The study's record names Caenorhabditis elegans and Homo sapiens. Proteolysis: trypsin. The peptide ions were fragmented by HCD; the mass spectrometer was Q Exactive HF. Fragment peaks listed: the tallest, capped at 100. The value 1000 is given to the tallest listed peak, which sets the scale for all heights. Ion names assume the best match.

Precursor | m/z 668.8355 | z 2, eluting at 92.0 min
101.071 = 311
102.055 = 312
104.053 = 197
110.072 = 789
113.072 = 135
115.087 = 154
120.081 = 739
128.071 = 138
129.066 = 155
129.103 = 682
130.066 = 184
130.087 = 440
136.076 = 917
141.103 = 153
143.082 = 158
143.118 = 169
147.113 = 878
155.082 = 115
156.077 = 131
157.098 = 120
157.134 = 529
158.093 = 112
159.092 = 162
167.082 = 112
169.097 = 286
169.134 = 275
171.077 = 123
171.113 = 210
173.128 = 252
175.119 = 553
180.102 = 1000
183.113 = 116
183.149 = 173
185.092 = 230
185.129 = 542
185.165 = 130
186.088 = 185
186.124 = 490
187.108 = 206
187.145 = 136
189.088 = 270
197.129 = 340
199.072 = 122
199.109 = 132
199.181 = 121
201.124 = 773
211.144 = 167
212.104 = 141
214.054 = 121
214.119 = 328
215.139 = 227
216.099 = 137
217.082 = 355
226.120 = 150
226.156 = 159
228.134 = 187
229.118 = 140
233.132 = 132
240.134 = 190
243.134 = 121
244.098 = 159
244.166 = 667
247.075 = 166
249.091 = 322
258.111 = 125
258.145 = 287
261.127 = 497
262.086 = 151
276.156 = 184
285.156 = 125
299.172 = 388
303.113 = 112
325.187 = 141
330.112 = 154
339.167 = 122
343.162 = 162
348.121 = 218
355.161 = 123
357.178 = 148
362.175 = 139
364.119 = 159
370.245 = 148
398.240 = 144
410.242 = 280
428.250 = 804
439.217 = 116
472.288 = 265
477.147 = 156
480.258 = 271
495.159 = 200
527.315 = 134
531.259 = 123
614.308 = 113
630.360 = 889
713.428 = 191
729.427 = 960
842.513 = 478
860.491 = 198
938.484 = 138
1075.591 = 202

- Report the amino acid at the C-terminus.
  That is arginine (R).

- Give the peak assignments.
  175.119 = y1 +R, 472.288 = y4 +PLS, 630.360 = y6 +GT, 729.427 = y7 +V, 842.513 = y8 +I, 247.075 = b2 +MD, 348.121 = b3 +T, 495.159 = b4 +M[+15.9949], 158.093 = y1-NH3, 330.112 = b3-H2O, 477.147 = b4-H2O, 104.053 = imm M

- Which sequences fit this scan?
  MDTM[+15.9949]IVGTPLSR
Posterior probability: 0.99

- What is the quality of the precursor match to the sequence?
  The mass error is +2.8 ppm, as the calculated m/z is 668.8336.

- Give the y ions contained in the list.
  y1, y4, y6, y7 and y8.

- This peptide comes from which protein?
  Zygote defective protein 9 (zyg-9, G5EEM5, Caenorhabditis elegans), residues 1366 to 1377.

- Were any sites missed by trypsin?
  No missed sites.